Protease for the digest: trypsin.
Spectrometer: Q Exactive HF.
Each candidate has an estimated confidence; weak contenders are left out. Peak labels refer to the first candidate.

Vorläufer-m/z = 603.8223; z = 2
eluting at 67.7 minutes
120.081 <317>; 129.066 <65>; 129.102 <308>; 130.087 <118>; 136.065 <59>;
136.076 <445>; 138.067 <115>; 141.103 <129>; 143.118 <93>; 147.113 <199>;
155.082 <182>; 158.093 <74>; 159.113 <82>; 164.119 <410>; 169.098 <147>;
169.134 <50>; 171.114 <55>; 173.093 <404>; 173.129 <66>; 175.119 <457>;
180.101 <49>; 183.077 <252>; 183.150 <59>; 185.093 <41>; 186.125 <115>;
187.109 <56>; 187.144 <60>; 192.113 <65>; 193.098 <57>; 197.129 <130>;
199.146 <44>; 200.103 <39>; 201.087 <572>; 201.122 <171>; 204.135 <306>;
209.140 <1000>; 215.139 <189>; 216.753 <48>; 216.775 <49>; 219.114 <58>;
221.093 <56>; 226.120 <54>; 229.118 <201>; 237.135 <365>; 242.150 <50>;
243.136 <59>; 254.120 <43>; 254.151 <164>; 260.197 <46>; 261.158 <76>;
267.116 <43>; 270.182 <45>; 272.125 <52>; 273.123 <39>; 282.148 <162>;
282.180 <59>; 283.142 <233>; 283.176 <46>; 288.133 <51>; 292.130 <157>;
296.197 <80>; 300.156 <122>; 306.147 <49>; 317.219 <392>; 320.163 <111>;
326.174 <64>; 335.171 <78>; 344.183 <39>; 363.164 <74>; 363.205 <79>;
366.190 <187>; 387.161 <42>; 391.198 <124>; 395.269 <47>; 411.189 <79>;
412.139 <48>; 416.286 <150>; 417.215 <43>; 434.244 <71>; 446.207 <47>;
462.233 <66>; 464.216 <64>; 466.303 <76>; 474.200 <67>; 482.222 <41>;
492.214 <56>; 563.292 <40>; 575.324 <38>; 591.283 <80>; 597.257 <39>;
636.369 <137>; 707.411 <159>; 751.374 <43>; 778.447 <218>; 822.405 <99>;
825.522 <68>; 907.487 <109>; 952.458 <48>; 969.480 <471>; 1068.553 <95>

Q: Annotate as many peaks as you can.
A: y1 (147.11); y2 (204.14); y3 (317.22); y4 (416.29); y6 (636.37); y7 (707.41); y8 (778.45); y9 (907.49); b2 (201.09); b3 (300.16); y1-H2O (129.10); y1-NH3 (130.09); y2-H2O (186.13); y2-NH3 (187.11); b2-H2O (183.08); b3-H2O (282.15); b4-H2O (411.19); b5-H2O (482.22); a2 (173.09); internal-AAG (200.10); internal-VLG (270.18); internal-EAA (272.13); internal-AGY (292.13); internal-GYV (320.16); internal-AAGY (363.16); internal-AGYV (391.20); immonium Y (136.08)

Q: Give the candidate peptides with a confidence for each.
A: EAVEAAGYVLGK
Chance of being right: 0.99

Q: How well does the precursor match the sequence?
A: +0.7 ppm, based on a calculated m/z of 603.8219.